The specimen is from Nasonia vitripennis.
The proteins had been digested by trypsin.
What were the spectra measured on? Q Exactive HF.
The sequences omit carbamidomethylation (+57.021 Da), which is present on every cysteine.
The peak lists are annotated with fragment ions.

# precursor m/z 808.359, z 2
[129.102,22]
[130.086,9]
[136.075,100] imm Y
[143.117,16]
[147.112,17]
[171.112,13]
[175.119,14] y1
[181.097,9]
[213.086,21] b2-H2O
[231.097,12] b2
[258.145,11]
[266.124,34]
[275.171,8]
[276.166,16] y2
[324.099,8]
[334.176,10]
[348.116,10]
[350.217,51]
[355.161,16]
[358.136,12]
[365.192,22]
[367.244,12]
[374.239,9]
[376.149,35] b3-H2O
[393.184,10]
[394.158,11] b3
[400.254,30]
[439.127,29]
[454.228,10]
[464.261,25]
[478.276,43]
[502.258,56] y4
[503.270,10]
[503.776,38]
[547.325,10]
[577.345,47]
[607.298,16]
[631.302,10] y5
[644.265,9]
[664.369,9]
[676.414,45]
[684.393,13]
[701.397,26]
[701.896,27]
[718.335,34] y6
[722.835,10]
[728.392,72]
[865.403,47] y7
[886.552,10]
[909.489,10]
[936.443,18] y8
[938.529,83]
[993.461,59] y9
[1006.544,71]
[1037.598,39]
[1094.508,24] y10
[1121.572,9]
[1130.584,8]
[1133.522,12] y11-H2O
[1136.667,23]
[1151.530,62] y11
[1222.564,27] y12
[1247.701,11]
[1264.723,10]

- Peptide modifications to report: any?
  The answer is no.

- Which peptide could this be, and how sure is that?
  ETYAGTGAFSEPETR (confidence 0.90)
Probable co-eluting peptide: IVHQVVPIPEQVQK, 2+, precursor 807.47. Ions: y1 147.11, y2 275.17, b3 350.22, y3 374.24, b4 478.28, b5 577.35, b6 676.41, y6 728.39, b8 886.55, y8 938.53, y9 1037.60, y10 1136.67, y11 1264.72